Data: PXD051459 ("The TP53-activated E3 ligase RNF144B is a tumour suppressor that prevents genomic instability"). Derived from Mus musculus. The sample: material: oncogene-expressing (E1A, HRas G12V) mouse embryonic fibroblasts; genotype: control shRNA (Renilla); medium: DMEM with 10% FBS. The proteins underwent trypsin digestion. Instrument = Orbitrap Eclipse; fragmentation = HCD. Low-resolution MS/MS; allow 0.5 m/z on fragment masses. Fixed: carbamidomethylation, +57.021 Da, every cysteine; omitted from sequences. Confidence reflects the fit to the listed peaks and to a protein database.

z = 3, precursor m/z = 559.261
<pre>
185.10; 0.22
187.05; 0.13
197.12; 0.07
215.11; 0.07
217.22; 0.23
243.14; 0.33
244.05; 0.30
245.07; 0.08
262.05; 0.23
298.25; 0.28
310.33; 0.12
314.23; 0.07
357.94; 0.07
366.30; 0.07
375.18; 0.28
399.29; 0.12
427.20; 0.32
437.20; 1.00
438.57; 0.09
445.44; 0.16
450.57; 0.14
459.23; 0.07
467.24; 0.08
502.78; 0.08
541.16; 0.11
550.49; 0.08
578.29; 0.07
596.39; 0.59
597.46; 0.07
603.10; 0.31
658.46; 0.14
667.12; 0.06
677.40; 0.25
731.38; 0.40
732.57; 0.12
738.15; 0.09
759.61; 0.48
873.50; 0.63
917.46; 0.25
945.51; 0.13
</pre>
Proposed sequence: TDRTEQWYGTQYK, probability 0.99
Modified residues: none; Intensity explained: 34%; Bond coverage: 6 of 12; Protein's organism: Mus musculus; Order not fixed by the main ion series: T1-D2, T4-Q6, G9-Q11, Y12-K13
Assigned peaks: 187.05: b3²⁺, 217.22: b2, 310.33: y2, 366.30: b6²⁺, 459.23: b7²⁺, 541.16: b8²⁺, 578.29: y5-H2O, 596.39: y5, 597.46: y5 iso1, 731.38: b6, 732.57: b6 iso1, 759.61: y6, 917.46: b7, 945.51: y7